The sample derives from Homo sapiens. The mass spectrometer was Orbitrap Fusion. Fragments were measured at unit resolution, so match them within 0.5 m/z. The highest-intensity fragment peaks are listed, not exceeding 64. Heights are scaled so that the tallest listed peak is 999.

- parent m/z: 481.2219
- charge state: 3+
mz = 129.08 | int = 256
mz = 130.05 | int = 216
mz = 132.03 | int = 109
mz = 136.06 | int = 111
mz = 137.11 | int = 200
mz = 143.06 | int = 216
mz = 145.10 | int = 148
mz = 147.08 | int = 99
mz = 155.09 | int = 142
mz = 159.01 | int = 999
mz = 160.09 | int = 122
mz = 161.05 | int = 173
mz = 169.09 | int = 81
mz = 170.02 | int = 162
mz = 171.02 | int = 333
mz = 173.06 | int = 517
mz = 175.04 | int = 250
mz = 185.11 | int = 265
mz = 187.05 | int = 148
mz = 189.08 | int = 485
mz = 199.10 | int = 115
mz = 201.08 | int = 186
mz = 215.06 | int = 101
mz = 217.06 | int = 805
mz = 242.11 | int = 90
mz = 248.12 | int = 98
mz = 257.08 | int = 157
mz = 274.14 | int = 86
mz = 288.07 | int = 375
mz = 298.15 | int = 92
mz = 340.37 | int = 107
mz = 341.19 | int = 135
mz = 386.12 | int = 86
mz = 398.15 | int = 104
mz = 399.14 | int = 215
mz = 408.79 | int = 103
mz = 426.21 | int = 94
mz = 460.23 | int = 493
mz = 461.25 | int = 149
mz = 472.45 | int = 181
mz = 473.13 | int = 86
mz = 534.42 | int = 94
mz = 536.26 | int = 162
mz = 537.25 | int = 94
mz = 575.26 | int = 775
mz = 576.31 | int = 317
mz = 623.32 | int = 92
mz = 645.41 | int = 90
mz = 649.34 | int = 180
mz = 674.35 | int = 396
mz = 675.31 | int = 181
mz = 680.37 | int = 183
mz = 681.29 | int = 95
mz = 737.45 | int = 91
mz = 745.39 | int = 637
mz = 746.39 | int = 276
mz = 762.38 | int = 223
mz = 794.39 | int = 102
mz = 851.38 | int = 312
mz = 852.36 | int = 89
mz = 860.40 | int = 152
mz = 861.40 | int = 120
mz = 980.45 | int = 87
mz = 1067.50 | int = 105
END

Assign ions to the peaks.
imm W (159.01), a2 (161.05), b2-H2O (171.02), y1 (185.11), b2 (189.08), y2 (298.15), y6 2+ (341.19), y3 (399.14), y8 2+ (426.21), y10 2+ (534.42), y4 (536.26), y5 (623.32), y6 (680.37), y6 isotope (681.29), b7 (762.38), y7 (794.39), y8 (851.38), y8 isotope (852.36), y9 (980.45), y10 (1067.50)

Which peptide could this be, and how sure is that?
GMWSEGNGSHTIR(+10.01)
Est. probability: 99%

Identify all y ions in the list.
y1, y2, y3, y4, y5, y6, y7, y8, y9 and y10.

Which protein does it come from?
Staphylococcal nuclease domain-containing protein 1 (SND1, Q7KZF4), residues 162 to 174.

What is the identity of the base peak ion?
m/z 159.01 is assigned as imm W, that is, the immonium ion of tryptophan.

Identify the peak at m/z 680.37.
Assignment for m/z 680.37: y6, i.e. the last 6 residues (GSHTIR), charge 1+.